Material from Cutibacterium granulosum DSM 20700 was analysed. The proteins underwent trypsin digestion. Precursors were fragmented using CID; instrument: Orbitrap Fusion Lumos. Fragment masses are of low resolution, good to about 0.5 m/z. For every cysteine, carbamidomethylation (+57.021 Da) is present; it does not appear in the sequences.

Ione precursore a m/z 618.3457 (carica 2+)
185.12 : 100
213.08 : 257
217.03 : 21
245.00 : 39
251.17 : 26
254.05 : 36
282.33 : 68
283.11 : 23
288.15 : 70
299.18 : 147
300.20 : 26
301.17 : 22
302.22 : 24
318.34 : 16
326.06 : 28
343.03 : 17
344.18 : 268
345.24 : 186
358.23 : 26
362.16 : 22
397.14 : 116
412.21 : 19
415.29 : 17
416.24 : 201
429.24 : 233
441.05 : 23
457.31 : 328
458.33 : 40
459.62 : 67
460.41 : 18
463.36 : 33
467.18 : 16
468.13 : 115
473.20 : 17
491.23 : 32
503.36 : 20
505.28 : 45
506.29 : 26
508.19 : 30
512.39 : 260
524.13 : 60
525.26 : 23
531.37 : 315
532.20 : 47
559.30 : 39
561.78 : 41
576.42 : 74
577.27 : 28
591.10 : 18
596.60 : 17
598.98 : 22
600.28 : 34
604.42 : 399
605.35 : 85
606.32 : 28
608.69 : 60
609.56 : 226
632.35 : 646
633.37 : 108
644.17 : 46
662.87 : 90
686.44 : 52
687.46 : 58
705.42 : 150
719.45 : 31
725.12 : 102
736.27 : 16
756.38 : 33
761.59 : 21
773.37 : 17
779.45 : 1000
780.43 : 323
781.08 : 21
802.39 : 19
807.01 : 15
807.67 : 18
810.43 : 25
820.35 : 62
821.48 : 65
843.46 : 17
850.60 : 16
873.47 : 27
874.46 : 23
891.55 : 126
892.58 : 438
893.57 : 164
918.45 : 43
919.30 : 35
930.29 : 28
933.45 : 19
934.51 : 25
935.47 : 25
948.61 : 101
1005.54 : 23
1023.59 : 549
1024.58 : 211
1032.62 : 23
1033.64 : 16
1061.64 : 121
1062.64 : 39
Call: LVMLFTDAGIR
Match confidence: 0.99
Modified residues: none
Chemical formula: C56H94N14O15S
Monoisotopic mass: 1234.6744 Da
Error: +2.0 ppm
Matched intensity: 75%
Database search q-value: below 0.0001
Organism: Cutibacterium granulosum
Residues the ladder does not order: L1-V2
Ions assigned: 185.12 [a2] | 213.08 [b2] | 288.15 [y2] | 344.18 [b3] | 345.24 [y3] | 416.24 [y4] | 429.24 [a4] | 457.31 [b4] | 458.33 [b4 M+1] | 512.39 [y9++] | 531.37 [y5] | 532.20 [y5 M+1] | 576.42 [a5] | 604.42 [b5] | 605.35 [b5 M+1] | 609.56 [precursor-H2O++] | 632.35 [y6] | 633.37 [y6 M+1] | 687.46 [b6-H2O] | 705.42 [b6] | 779.45 [y7] | 780.43 [y7 M+1] | 873.47 [b8-H2O] | 891.55 [b8] | 892.58 [y8] | 893.57 [y8 M+1] | 948.61 [b9] | 1005.54 [y9-H2O] | 1023.59 [y9] | 1024.58 [y9 M+1] | 1061.64 [b10] | 1062.64 [b10 M+1]